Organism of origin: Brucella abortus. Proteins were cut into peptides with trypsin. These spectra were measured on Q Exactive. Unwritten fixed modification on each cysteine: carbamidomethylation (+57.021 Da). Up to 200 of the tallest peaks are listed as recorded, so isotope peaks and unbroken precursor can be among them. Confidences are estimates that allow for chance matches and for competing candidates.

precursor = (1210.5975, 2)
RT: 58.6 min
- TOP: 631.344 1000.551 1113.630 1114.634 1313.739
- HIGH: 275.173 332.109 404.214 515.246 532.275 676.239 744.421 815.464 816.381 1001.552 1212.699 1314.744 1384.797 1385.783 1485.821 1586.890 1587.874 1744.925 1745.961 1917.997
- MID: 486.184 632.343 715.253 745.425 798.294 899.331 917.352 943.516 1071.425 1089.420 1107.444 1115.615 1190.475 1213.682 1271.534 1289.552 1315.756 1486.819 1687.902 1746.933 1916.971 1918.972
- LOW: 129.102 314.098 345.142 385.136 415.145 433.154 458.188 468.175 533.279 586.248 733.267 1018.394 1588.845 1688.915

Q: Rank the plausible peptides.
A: TN(deam)DTAGDGTTTATVLGQAIVQEGAK, 0.95

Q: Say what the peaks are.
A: 129.10 y1-H2O | 275.17 y3 | 314.10 b3-H2O | 332.11 b3 | 345.14 DTAG internal | 404.21 y4 | 415.15 b4-H2O | 433.15 b4 | 486.18 b5-H2O | 515.25 y5-NH3 | 532.28 y5 | 533.28 y5 M+1 | 631.34 y6 | 632.34 y6 M+1 | 676.24 b7 | 715.25 b8-H2O | 733.27 b8 | 744.42 y7 | 745.43 y7 M+1 | 815.46 y8 | 917.35 b10-H2O | 943.52 y9 | 1000.55 y10 | 1001.55 y10 M+1 | 1018.39 b11-H2O | 1089.42 b12-H2O | 1107.44 b12 | 1113.63 y11 | 1114.63 y11 M+1 | 1190.48 b13-H2O | 1212.70 y12 | 1289.55 b14-H2O | 1313.74 y13 | 1314.74 y13 M+1 | 1315.76 y13 M+2 | 1384.80 y14 | 1485.82 y15 | 1486.82 y15 M+1 | 1586.89 y16 | 1687.90 y17 | 1688.92 y17 M+1 | 1744.93 y18 | 1916.97 y20

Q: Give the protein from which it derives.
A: Chaperonin GroEL (groEL, P0CB35), residues 81 to 105.

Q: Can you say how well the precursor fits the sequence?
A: Against the calculated m/z of 1210.5930, the error is +3.7 ppm.

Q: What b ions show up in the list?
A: b3, b4, b7, b8 and b12.